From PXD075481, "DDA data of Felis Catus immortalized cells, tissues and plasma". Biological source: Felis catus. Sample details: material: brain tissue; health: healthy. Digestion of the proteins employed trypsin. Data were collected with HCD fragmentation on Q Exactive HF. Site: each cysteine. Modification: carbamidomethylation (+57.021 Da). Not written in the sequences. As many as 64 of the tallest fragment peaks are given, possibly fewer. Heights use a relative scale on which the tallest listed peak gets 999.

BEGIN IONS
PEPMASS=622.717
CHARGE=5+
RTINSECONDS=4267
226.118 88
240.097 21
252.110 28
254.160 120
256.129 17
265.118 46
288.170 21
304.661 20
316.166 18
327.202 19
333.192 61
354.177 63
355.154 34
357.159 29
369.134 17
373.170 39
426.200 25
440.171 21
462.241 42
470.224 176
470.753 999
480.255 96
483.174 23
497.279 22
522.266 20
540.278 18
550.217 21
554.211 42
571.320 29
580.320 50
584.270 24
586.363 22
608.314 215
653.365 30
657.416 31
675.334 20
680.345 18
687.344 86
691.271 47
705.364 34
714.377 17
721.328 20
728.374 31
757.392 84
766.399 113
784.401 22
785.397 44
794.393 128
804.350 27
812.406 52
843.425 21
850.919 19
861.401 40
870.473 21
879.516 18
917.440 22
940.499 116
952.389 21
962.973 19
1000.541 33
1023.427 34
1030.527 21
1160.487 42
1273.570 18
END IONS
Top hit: MPQQSVLLLHACAHNPTGVDPRPEQWK
Reliability: about even
Neutral mass: 3108.549 Da
Explained peaks: 333.192 (y2), 687.344 (y5), 940.499 (y7), 470.753 (y7²⁺), 705.364 (y12²⁺), 357.159 (b3), 784.401 (b7), 850.919 (b15²⁺), 316.166 (y2-NH3), 462.241 (y7-NH3²⁺), 226.118 (int PQ), 252.110 (int HN), 254.160 (int PR), 256.129 (int PTG), 354.177 (int PQQ), 369.134 (int HAC), 373.170 (int TGVD), 440.171 (int HACA), 470.224 (int PTGVD), 480.255 (int PRPE), 483.174 (int CAHN), 540.278 (int PQQSV), 608.314 (int PRPEQ), 653.365 (int PQQSVL), 794.393 (int PRPEQW)